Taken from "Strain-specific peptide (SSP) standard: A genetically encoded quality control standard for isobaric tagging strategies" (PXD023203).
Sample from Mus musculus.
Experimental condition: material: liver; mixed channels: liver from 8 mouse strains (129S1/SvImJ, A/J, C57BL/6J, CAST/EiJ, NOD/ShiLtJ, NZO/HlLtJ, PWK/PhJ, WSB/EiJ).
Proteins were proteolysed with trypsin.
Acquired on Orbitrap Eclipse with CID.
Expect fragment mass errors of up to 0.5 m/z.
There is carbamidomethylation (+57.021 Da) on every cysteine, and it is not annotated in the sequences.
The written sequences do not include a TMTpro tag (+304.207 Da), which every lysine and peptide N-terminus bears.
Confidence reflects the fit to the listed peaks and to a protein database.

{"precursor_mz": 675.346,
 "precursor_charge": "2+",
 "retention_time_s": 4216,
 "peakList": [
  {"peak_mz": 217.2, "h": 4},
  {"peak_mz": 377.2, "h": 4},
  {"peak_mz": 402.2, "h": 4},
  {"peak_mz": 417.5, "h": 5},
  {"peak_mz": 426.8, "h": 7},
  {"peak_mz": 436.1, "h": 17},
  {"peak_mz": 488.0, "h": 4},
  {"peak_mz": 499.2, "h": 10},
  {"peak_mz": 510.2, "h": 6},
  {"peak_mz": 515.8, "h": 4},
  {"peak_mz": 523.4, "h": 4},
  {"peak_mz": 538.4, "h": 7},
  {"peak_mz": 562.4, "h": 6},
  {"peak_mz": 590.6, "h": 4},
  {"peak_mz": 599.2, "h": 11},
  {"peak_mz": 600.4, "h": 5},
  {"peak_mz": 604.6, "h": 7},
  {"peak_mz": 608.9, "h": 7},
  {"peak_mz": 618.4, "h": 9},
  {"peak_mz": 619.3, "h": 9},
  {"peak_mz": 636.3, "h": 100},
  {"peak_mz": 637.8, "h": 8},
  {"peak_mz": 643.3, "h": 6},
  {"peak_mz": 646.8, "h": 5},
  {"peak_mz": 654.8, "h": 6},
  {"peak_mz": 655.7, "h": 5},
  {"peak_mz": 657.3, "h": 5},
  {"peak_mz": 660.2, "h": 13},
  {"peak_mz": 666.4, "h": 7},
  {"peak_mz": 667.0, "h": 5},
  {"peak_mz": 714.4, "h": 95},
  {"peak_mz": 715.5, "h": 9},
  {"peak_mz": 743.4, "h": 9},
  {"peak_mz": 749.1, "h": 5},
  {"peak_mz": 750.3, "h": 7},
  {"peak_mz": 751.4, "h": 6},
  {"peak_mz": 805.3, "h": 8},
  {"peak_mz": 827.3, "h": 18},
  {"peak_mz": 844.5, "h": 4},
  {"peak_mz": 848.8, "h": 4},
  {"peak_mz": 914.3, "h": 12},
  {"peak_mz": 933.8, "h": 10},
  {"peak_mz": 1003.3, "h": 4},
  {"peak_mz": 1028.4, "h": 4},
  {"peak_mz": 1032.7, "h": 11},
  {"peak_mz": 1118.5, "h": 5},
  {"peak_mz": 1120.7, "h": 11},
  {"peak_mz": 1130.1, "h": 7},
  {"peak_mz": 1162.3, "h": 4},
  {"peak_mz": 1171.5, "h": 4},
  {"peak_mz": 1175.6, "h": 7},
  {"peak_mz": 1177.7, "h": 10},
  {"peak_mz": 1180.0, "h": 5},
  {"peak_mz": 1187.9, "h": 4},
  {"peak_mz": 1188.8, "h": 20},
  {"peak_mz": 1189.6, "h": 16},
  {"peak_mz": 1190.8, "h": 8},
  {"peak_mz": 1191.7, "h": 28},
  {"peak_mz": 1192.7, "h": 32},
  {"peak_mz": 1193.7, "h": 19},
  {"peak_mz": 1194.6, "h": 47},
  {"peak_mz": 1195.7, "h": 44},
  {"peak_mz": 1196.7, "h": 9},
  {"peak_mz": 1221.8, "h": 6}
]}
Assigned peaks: 636.3 [y5]; 914.3 [y7]; 436.1 [b1]; 599.2 [b2]; 714.4 [b3]; 827.3 [b4]; 1028.4 [b6]; 1175.6 [b7]; 618.4 [y5-H2O]; 666.4 [p-H2O^2+]; 600.4 [b2 isotope]; 715.5 [b3 isotope]
Candidates:
* MYDINSFR (firm, 99%)
Modifications: only the fixed ones; Elemental formula: C54[13C]7H93N13[15N]2O17S; Share of listed intensity explained: 38%; Cleavages seen: 6 of 7; Precursor neutral mass: 1348.677 Da